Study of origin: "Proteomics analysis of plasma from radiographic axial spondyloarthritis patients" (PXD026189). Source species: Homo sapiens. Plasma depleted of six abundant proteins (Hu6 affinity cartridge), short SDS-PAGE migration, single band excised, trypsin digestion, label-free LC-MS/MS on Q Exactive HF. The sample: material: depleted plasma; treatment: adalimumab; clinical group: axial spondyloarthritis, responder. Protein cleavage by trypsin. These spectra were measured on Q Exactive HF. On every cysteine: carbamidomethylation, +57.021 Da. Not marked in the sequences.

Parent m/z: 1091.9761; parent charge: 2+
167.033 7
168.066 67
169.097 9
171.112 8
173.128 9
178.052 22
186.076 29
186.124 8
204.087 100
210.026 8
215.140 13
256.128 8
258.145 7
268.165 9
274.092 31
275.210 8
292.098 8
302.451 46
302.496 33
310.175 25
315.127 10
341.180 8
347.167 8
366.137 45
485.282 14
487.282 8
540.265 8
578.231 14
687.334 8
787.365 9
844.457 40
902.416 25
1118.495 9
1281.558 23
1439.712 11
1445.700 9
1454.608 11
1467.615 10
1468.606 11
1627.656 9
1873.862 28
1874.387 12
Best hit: KGQELCADYSENTFTEYK
Probability: 90%
Runners-up: nothing close
Mods: only the fixed ones
Formula: C94H139N23O35S
Calculated monoisotopic mass: 2181.9525 Da
Explained intensity: 20%
Bond coverage: 10 of 17
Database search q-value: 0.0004
Observed mass: 2181.938 Da
Residues whose order the peaks leave open: K1-G2, Q3-L5, S10-E11, N12-T13, T15-E16, Y17-K18
Identified fragments: 902.416 b8 | 310.175 y2 | 1281.558 b11 | 1468.606 y12 isotope | 1467.615 y12 | 1627.656 y13 | 1118.495 y9 | 169.097 b2-NH3 | 787.365 b7 | 540.265 y4 | 186.124 b2 | 687.334 y5